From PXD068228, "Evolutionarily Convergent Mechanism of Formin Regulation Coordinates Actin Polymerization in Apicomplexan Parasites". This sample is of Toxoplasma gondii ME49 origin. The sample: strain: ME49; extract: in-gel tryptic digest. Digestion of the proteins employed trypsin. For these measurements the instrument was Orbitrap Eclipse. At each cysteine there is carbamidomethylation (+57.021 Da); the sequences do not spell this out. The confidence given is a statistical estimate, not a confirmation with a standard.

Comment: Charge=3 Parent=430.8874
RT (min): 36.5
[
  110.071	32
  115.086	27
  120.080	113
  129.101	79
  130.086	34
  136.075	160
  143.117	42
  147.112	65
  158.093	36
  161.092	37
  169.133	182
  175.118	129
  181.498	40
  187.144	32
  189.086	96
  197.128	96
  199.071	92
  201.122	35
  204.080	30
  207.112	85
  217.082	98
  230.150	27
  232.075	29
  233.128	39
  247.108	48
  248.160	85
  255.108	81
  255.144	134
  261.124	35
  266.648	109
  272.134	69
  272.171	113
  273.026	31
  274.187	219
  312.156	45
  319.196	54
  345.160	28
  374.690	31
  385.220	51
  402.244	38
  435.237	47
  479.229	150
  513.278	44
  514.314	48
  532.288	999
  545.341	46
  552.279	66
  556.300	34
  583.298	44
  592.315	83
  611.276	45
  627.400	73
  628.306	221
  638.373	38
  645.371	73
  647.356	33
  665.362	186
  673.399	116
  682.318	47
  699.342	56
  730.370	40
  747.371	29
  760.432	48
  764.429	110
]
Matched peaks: 147.11 is y_1 | 248.16 is y_2 | 319.20 is y_3 | 479.23 is y_4 | 592.32 is y_5 | 272.13 is b_2 | 385.22 is b_3 | 513.28 is b_4 | 628.31 is b_5 | 699.34 is b_6 | 129.10 is y_1-H2O | 130.09 is y_1-NH3 | 230.15 is y_2-H2O | 255.11 is b_2-NH3 | 611.28 is b_5-NH3 | 682.32 is b_6-NH3 | 345.16 is int. ALC
Assignment: DRIQDALCATK, 99%
Elemental formula: C52H91N17O19S | Calculated monoisotopic mass: 1289.6398 Da | Mass error: +0.5 ppm | Cleavages seen: 9 of 10 | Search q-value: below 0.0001 | Protein's organism: Toxoplasma gondii | Precursor neutral mass: 1289.640 Da | Residues the ladder does not order: D1-R2